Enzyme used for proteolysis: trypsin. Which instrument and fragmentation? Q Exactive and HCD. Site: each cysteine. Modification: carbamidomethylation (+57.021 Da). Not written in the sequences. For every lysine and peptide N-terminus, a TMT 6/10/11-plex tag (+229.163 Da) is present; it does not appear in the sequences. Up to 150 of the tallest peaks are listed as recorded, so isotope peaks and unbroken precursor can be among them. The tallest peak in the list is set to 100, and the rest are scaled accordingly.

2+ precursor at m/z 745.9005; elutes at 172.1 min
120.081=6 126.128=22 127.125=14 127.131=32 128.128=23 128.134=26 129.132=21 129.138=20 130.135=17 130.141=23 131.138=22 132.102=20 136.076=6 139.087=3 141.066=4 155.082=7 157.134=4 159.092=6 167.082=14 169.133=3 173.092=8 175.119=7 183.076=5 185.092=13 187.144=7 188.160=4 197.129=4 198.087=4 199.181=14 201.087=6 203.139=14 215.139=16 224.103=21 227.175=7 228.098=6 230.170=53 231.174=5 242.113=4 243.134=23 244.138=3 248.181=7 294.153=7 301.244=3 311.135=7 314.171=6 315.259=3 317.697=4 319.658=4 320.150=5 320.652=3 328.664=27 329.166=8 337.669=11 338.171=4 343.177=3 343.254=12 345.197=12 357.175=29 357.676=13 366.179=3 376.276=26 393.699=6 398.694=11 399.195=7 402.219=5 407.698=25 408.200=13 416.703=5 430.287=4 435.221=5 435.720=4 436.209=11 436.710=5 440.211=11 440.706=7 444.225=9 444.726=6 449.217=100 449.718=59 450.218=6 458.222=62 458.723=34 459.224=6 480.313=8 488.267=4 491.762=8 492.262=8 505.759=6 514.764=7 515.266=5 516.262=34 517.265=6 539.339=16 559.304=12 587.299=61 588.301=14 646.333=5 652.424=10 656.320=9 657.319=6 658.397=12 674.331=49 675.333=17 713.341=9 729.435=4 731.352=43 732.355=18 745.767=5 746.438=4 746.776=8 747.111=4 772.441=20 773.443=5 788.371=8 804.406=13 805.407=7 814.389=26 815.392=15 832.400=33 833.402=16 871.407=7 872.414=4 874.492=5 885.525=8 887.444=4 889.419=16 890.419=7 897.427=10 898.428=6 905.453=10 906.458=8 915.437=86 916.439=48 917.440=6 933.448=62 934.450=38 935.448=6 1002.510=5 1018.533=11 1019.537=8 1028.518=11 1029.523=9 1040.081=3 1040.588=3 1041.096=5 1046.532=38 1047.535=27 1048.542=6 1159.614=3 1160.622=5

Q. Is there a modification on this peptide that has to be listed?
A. No reportable modification.

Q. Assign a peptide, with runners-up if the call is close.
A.
1. DGNASGTTLLEAL (0.99)

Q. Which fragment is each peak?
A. 132.102 y1 +L, 203.139 y2 +A, 345.197 b1 +D, 402.219 b2 +G, 516.262 b3 +N, 587.299 b4 +A, 674.331 b5 +S, 731.352 b6 +G, 832.400 b7 +T, 933.448 b8 +T, 1046.532 b9 +L, 1159.614 b10 +L, 314.171 y3-18, 656.320 b5-18, 713.341 b6-18, 814.389 b7-18, 915.437 b8-18, 1028.518 b9-18, 488.267 a3, 559.304 a4, 646.333 a5, 804.406 a7, 905.453 a8, 1018.533 a9, 230.170 whole tag, 126.128 reporter ion, 127.125 reporter ion, 127.131 reporter ion, 128.128 reporter ion, 128.134 reporter ion, 129.132 reporter ion, 129.138 reporter ion, 130.135 reporter ion, 130.141 reporter ion, 131.138 reporter ion, 231.174 whole tag isotope, 517.265 b3 isotope, 588.301 b4 isotope, 657.319 b5-18 isotope, 675.333 b5 isotope, 732.355 b6 isotope, 805.407 a7 isotope, 815.392 b7-18 isotope, 833.402 b7 isotope, 906.458 a8 isotope, 916.439 b8-18 isotope, 917.440 b8-18 2nd isotope, 934.450 b8 isotope, 935.448 b8 2nd isotope, 1019.537 a9 isotope, 1029.523 b9-18 isotope, 1047.535 b9 isotope, 1048.542 b9 2nd isotope, 1160.622 b10 isotope

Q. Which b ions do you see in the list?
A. b1, b2, b3, b4, b5, b6, b7, b8, b9 and b10.

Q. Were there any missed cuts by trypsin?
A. Zero.

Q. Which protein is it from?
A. Elongation factor 1-alpha 1 (EEF1A1, P68104), residues 220 to 232; the same sequence is also encoded elsewhere (other genes: 1).